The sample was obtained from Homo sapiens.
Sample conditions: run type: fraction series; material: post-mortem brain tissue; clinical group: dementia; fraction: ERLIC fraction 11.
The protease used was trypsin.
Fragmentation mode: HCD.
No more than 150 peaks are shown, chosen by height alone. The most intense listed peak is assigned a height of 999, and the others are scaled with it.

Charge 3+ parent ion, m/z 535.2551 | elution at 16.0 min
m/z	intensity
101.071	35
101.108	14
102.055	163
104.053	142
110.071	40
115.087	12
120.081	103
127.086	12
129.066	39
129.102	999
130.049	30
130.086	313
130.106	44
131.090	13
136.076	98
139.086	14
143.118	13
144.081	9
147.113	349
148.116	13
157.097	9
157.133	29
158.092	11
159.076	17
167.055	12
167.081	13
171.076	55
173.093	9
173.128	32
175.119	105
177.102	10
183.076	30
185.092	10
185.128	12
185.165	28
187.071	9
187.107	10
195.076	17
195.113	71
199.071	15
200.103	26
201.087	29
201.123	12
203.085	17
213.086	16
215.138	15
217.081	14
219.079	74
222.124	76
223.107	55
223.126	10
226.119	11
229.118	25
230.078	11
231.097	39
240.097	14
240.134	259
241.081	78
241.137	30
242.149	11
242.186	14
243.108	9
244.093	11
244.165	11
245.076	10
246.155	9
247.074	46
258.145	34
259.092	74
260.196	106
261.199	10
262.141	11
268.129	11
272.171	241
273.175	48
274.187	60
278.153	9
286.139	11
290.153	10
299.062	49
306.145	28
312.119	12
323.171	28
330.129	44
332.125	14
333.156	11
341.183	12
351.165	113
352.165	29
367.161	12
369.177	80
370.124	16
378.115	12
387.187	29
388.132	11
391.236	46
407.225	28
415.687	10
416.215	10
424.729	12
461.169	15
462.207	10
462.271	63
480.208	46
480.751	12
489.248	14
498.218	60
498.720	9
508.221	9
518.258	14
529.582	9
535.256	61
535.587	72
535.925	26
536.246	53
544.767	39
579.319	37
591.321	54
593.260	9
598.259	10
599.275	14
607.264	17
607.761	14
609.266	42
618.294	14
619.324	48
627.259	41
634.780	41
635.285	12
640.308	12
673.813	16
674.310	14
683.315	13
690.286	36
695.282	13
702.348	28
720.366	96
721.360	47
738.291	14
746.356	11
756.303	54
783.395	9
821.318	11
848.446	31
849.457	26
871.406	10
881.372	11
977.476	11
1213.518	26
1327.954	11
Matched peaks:
  101.071 immonium Q
  101.108 immonium K
  102.055 immonium E
  104.053 immonium M
  129.102 y1-H2O
  130.086 y1-NH3
  130.106 y1-H2O 13C
  131.090 y1-NH3 13C
  147.113 y1
  148.116 y1 13C
  185.092 b3++
  222.124 b2-H2O
  223.107 b2-NH3
  223.126 b2-H2O 13C
  240.134 b2
  241.137 b2 13C
  242.186 y2-H2O
  260.196 y2
  261.199 y2 13C
  312.119 EEA-H2O internal
  330.129 EEA internal
  332.125 EAM internal
  341.183 a3
  351.165 b3-H2O
  352.165 b3-H2O 13C
  369.177 b3
  370.124 EEE-H2O internal
  387.187 KEE internal
  388.132 EEE internal
  391.236 y3
  416.215 y7-NH3++
  424.729 y7++
  461.169 EEAM internal
  462.271 y4
  480.208 b4-H2O
  489.248 y8++
  498.218 b4
  529.582 prec-NH3+++
  535.256 prec+++
  535.587 prec+++ 13C
  535.925 prec+++ 13C2
  544.767 y9-H2O++
  591.321 y5
  598.259 b10-H2O++
  607.264 b10++
  607.761 b10++ 13C
  618.294 y10++
  627.259 b5
  673.813 y11-H2O++
  674.310 y11-H2O++ 13C
  702.348 y6-H2O
  738.291 b6-H2O
  756.303 b6
  848.446 y7
  1213.518 b10
Peptide call: (-17.03)-QKEEEEKEEAMLK
Probability correct: 0.99
Mods: cyclisation to pyroglutamate on the N-terminus
Theoretical neutral mass: 1602.7447 Da
Error: -0.8 ppm
Measured neutral mass: 1602.743 Da